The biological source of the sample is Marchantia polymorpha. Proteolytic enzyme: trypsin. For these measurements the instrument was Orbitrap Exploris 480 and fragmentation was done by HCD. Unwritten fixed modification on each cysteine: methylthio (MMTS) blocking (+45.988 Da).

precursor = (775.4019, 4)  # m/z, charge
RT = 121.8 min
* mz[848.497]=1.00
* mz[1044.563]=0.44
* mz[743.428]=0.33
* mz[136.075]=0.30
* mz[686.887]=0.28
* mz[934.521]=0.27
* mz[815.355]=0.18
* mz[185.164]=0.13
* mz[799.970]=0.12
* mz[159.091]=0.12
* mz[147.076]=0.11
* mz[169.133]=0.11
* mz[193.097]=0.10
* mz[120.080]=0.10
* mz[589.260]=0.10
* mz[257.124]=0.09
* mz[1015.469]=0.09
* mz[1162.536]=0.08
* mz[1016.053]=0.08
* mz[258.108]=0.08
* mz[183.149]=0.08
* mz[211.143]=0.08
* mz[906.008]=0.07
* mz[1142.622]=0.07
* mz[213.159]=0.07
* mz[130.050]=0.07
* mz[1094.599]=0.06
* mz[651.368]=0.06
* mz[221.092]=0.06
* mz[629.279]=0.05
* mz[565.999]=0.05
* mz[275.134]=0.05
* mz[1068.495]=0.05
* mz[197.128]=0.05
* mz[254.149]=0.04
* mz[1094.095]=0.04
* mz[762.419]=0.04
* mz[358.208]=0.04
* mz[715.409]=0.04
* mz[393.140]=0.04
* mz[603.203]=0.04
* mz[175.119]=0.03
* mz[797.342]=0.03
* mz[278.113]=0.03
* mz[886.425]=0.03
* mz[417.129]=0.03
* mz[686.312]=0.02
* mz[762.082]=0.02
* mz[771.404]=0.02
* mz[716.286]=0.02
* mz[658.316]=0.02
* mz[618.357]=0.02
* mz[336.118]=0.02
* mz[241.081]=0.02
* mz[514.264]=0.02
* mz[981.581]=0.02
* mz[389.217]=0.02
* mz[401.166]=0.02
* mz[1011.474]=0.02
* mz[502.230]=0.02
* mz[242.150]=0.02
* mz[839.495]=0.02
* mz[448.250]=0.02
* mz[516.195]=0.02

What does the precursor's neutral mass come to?
3097.578 Da, i.e. (m/z − 1.00728) × 4.

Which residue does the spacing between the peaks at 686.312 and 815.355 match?
Difference 129.043, in line with glutamate (E) (residue mass 129.043).

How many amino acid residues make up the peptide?
29 residues long.

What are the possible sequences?
VLWDDGEPVGYGDPLIAVRPSFPGIVSSR
Confidence: secure
Other contenders: nothing close

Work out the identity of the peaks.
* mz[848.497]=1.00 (y16^2+)
* mz[1044.563]=0.44 (y20^2+)
* mz[743.428]=0.33 (y14^2+)
* mz[136.075]=0.30 (immonium Y)
* mz[686.887]=0.28 (y13^2+)
* mz[934.521]=0.27 (y18^2+)
* mz[815.355]=0.18 (b7)
* mz[185.164]=0.13 (a2)
* mz[799.970]=0.12 (y15^2+)
* mz[159.091]=0.12 (immonium W)
* mz[147.076]=0.11 (?)
* mz[169.133]=0.11 (internal PV-28)
* mz[193.097]=0.10 (internal GY-28)
* mz[120.080]=0.10 (immonium F)
* mz[589.260]=0.10 (internal PVGYGD)
* mz[257.124]=0.09 (?)
* mz[1015.469]=0.09 (?)
* mz[1162.536]=0.08 (?)
* mz[1016.053]=0.08 (y19^2+)
* mz[258.108]=0.08 (?)
* mz[183.149]=0.08 (internal PL-28)
* mz[211.143]=0.08 (internal PL)
* mz[906.008]=0.07 (y17^2+)
* mz[1142.622]=0.07 (y22^2+)
* mz[213.159]=0.07 (b2)
* mz[130.050]=0.07 (?)
* mz[1094.599]=0.06 (y21^2+ isotope)
* mz[651.368]=0.06 (y12^2+)
* mz[221.092]=0.06 (internal GY)
* mz[629.279]=0.05 (?)
* mz[565.999]=0.05 (y16^3+)
* mz[275.134]=0.05 (?)
* mz[1068.495]=0.05 (b10)
* mz[197.128]=0.05 (internal PV)
* mz[254.149]=0.04 (internal PVG)
* mz[1094.095]=0.04 (y21^2+)
* mz[762.419]=0.04 (y22^3+ isotope)
* mz[358.208]=0.04 (y7^2+)
* mz[715.409]=0.04 (y7)
* mz[393.140]=0.04 (internal GYGD)
* mz[603.203]=0.04 (?)
* mz[175.119]=0.03 (y1)
* mz[797.342]=0.03 (b7-18)
* mz[278.113]=0.03 (internal GYG)
* mz[886.425]=0.03 (?)
* mz[417.129]=0.03 (?)
* mz[686.312]=0.02 (b6)
* mz[762.082]=0.02 (y22^3+)
* mz[771.404]=0.02 (?)
* mz[716.286]=0.02 (?)
* mz[658.316]=0.02 (a6)
* mz[618.357]=0.02 (y6)
* mz[336.118]=0.02 (internal YGD)
* mz[241.081]=0.02 (?)
* mz[514.264]=0.02 (b4)
* mz[981.581]=0.02 (?)
* mz[389.217]=0.02 (?)
* mz[401.166]=0.02 (?)
* mz[1011.474]=0.02 (b9)
* mz[502.230]=0.02 (?)
* mz[242.150]=0.02 (?)
* mz[839.495]=0.02 (y16-18^2+)
* mz[448.250]=0.02 (y4)
* mz[516.195]=0.02 (?)

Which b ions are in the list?
b2, b4, b6, b7, b9 and b10.